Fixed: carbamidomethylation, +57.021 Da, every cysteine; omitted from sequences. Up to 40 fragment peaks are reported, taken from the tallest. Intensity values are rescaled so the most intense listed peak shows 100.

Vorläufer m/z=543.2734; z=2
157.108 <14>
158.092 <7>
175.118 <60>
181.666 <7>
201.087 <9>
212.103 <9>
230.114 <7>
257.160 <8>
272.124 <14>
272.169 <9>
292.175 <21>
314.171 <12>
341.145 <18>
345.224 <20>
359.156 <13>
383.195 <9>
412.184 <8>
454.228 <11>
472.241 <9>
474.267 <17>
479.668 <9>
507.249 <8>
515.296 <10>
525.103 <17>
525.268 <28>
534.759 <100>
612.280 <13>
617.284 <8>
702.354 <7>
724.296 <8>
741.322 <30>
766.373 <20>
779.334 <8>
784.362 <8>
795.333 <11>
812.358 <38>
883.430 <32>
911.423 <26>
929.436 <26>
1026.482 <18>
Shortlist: {"RYYEEAVR": 0.99}
Calculated mass: 1084.5302 Da
Bond coverage: 6 of 7
Assignments: 175.118 -> y1, 345.224 -> y3, 474.267 -> y4, 766.373 -> y6, 929.436 -> y7, 612.280 -> b4, 741.322 -> b5, 812.358 -> b6, 911.423 -> b7, 157.108 -> y1-H2O, 158.092 -> y1-NH3, 257.160 -> y2-NH3, 724.296 -> b5-NH3, 795.333 -> b6-NH3, 292.175 -> a2, 784.362 -> a6, 883.430 -> a7, 534.759 -> prec-NH3++, 201.087 -> int. EA

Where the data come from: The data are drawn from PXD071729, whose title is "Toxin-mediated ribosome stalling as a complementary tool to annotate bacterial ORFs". Sample origin: Mycobacterium tuberculosis H37Rv. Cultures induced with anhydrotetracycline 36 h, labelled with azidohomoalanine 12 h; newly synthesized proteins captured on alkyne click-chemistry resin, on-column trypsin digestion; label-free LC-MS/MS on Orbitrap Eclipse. Proteins were digested with trypsin. Mass spectrometer used: Orbitrap Eclipse.